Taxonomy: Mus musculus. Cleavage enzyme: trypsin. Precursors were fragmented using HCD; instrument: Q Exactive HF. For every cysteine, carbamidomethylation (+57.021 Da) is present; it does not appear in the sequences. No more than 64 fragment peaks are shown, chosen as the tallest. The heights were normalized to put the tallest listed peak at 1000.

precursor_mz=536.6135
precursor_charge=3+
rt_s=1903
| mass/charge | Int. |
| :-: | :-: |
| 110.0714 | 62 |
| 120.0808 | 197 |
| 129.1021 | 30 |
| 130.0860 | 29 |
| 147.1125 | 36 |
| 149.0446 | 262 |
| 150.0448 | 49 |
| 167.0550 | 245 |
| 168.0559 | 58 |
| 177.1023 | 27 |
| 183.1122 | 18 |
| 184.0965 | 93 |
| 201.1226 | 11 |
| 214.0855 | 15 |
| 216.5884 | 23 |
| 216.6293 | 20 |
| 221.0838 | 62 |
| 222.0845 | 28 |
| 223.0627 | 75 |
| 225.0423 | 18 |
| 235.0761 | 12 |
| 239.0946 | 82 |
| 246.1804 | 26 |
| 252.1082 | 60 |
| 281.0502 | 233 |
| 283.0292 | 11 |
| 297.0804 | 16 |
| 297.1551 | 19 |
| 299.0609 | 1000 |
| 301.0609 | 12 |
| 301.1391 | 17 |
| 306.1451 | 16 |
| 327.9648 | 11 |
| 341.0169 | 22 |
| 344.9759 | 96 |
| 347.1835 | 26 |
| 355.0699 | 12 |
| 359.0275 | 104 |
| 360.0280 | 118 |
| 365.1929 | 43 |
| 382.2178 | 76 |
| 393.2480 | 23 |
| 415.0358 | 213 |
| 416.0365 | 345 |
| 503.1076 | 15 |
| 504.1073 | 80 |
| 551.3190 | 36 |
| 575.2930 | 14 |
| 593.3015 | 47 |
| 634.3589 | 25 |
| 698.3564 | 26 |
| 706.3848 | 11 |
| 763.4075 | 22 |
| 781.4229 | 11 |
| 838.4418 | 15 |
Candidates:
#1 HNLK(succ)LGFM(ox)SAFVK (prob. 0.99)
Calculated mass: 1606.8177 Da | Precursor mass error: +0.6 ppm | Explained intensity: 17% | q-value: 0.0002 | Protein's organism: Mus musculus | Neutral mass: 1606.819 Da
Interpreted peaks: y(1) (147.1125); y(2) (246.1804); y(3) (393.2480); y(5) (551.3190); y(6) (698.3564); b(2) (252.1082); b(3) (365.1929); b(4) (593.3015); b(4)++ (297.1551); b(5) (706.3848); b(6) (763.4075); y(1)-H2O (129.1021); y(1)-NH3 (130.0860); y(7)-CH4SO (781.4229); y(8)-CH4SO (838.4418); b(3)-H2O (347.1835); b(4)-H2O (575.2930); immonium H (110.0714); immonium F (120.0808)